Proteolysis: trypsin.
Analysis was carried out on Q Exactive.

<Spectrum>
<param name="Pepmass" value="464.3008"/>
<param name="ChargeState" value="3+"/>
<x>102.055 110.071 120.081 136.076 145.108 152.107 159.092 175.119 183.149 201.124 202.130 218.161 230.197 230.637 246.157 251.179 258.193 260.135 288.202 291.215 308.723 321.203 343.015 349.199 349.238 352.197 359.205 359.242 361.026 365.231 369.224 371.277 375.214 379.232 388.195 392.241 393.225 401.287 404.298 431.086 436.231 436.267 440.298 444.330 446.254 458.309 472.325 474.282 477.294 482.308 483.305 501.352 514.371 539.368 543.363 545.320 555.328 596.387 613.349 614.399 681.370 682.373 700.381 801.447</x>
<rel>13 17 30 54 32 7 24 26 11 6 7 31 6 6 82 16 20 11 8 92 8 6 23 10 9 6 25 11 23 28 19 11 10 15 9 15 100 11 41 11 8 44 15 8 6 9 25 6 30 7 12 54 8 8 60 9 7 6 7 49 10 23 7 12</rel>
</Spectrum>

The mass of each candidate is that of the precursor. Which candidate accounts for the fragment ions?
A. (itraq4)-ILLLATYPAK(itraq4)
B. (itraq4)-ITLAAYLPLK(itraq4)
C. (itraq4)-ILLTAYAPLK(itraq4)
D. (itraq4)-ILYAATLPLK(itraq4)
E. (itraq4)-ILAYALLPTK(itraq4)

(B)
b and y ions with a match: 3 for A, 9 for B, 6 for C, 6 for D and 3 for E.

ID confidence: confident
Peak annotations:
| m/z | ion |
|---|---|
| 291.215 | y1+ |
| 404.298 | y2+ |
| 501.352 | y3+ |
| 251.179 | y3++ |
| 258.193 | b1+ |
| 359.242 | b2+ |
| 472.325 | b3+ |
| 543.363 | b4+ |
| 614.399 | b5+ |
| 596.387 | b5-H2O+ |
| 230.197 | a1+ |
| 444.330 | a3+ |
| 136.076 | Imm-Y |
| 145.108 | cleaved tag |